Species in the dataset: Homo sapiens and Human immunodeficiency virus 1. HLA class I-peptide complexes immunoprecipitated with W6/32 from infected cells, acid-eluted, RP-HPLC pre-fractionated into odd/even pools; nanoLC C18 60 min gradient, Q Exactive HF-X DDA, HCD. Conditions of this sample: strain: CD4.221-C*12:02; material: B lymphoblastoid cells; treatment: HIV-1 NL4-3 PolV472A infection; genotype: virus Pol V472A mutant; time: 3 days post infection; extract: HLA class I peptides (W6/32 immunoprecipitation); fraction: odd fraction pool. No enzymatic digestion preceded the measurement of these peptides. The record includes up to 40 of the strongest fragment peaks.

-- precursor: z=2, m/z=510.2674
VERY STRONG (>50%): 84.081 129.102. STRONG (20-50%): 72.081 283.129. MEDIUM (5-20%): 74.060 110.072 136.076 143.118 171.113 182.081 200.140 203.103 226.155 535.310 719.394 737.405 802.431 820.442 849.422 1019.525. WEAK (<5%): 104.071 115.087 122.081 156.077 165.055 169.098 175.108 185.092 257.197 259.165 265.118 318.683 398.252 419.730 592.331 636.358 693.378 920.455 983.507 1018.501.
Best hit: VAARHTTTY
P(correct): 0.99
Modified residues: none; Mass error: +0.6 ppm; Source protein: Adhesion G protein-coupled receptor L1 (ADGRL1, O94910); Location: 197-205; Order not fixed by the main ion series: A3-R4
Fragment ions: 72.081 immonium V; 283.129 y2; 182.081 y1; 1019.525 precursor; 737.405 b7; 719.394 b7-H2O; 74.060 immonium T; 136.076 immonium Y; 171.113 b2; 535.310 b5; 143.118 a2; 820.442 b8-H2O; 849.422 y7; 110.072 immonium H; 636.358 b6; 398.252 b4; 265.118 y2-H2O; 920.455 y8; 318.683 b6²⁺; 419.730 b8²⁺